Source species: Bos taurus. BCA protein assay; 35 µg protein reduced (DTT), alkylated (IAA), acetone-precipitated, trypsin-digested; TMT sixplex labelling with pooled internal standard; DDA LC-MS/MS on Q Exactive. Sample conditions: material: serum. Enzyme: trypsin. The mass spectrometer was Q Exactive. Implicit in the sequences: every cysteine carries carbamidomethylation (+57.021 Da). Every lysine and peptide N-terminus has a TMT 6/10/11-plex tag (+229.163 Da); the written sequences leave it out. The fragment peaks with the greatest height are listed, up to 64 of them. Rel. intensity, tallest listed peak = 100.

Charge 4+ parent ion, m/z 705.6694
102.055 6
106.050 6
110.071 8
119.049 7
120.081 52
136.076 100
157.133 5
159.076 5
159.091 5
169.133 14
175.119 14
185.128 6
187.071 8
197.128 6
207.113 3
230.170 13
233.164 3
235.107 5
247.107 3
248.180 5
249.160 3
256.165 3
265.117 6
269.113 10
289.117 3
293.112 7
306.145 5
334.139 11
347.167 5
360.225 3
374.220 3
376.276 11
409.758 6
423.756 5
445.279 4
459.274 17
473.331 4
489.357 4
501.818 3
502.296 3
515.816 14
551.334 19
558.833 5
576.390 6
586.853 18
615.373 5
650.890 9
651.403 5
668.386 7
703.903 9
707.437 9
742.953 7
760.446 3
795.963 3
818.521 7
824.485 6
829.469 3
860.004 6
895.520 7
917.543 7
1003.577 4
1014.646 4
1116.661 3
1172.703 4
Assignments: 175.119 y1, 347.167 y3, 1003.577 y7, 1116.661 y8, 558.833 y8++, 615.373 y9++, 650.890 y10++, 707.437 y11++, 742.953 y12++, 824.485 y13++, 860.004 y14++, 895.520 y15++, 374.220 b4++, 423.756 b5++, 917.543 b6, 459.274 b6++, 515.816 b7++, 551.334 b8++, 1172.703 b9, 586.853 b9++, 668.386 b10++, 703.903 b11++, 760.446 b12++, 795.963 b13++, 157.133 internal-AI-CO, 159.076 internal-EG-CO, 185.128 internal-AI, 187.071 internal-EG, 207.113 internal-AY-CO, 235.107 internal-AY, 247.107 internal-YT-H2O, 256.165 internal-AIA, 265.117 internal-YT, 306.145 internal-AAY, 102.055 imm. E, 136.076 imm. Y, 230.170 cleaved tag
Shortlist:
1. RPYTVAIAAYALALLGKLEGDR | confident, 99%
Modified residues: only the fixed ones
Chemical formula: C124[13C]8H217N31[15N]2O34
Monoisotopic mass: 2818.6475 Da
Mass error: +0.4 ppm
Share of listed intensity explained: 64%
Precursor neutral mass: 2818.648 Da
Stretches of unproven order: R1-T4, G16-E19, G20-D21